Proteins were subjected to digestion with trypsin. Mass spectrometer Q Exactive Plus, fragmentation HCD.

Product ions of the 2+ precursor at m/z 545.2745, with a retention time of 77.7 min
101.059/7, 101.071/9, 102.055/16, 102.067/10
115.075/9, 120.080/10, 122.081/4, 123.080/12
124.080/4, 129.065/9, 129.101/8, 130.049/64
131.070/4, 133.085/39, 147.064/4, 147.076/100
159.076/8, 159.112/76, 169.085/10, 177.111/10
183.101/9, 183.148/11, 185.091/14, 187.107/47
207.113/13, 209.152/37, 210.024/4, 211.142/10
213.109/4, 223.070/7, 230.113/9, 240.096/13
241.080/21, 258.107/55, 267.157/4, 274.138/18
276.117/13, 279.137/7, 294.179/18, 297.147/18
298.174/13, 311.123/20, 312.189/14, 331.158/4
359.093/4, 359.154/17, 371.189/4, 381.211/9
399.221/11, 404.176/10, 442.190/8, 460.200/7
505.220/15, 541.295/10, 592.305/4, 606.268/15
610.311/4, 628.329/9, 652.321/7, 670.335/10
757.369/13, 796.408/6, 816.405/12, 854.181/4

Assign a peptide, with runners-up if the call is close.
SVSPLTTGAEQ - 0.99

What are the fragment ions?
{"y1+ +Q": 147.076, "y2+ +E": 276.117, "y4+ +GA": 404.176, "y5+ +T": 505.220, "y6+ +T": 606.268, "y8+ +PL": 816.405, "b2+ +SV": 187.107, "b3+ +S": 274.138, "b4+ +P": 371.189, "y1-H2O+": 129.065, "y1-NH3+": 130.049, "y2-H2O+": 258.107, "b9-H2O+": 796.408, "a2+": 159.112, "internal TG": 159.076, "internal PL-CO": 183.148, "internal SP": 185.091, "internal PL": 211.142, "internal TGA": 230.113, "internal PLT-H2O": 294.179, "internal SPL": 298.174, "internal PLT": 312.189, "internal TTGA": 331.158, "internal TGAE": 359.154, "internal SPLT": 399.221, "internal PLTTGA": 541.295, "immonium Q": 101.071, "immonium E": 102.055}